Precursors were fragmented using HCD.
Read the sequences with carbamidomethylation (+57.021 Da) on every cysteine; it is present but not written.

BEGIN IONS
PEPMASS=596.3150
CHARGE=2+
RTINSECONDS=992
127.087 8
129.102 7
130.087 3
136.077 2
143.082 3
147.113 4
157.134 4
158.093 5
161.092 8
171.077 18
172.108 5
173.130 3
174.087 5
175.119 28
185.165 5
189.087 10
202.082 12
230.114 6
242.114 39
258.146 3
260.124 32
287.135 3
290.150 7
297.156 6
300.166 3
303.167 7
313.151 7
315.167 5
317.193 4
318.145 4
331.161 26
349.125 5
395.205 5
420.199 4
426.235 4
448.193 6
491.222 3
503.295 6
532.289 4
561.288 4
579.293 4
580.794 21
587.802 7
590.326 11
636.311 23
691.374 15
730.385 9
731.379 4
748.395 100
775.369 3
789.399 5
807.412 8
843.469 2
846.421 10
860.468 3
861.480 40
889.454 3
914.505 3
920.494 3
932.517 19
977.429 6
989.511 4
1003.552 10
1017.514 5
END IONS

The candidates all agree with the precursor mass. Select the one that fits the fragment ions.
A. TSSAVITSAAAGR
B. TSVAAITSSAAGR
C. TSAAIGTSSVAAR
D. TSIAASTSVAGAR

Selected: C, TSAAIGTSSVAAR. Matched b and y ions: 6 for A, 6 for B, 13 for C and 6 for D.

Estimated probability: 0.90
Annotation:
mz,ion
175.119,y1
317.193,y3
503.295,y5
590.326,y6
691.374,y7
748.395,y8
861.480,y9
932.517,y10
1003.552,y11
189.087,b2
260.124,b3
331.161,b4
1017.514,b12
158.093,y1-NH3
300.166,y3-NH3
730.385,y8-H2O
843.469,y9-H2O
914.505,y10-H2O
171.077,b2-H2O
242.114,b3-H2O
313.151,b4-H2O
426.235,b5-H2O
161.092,a2
303.167,a4
587.802,precursor-NH3^2
143.082,internal AA
230.114,internal SAA
258.146,internal SVA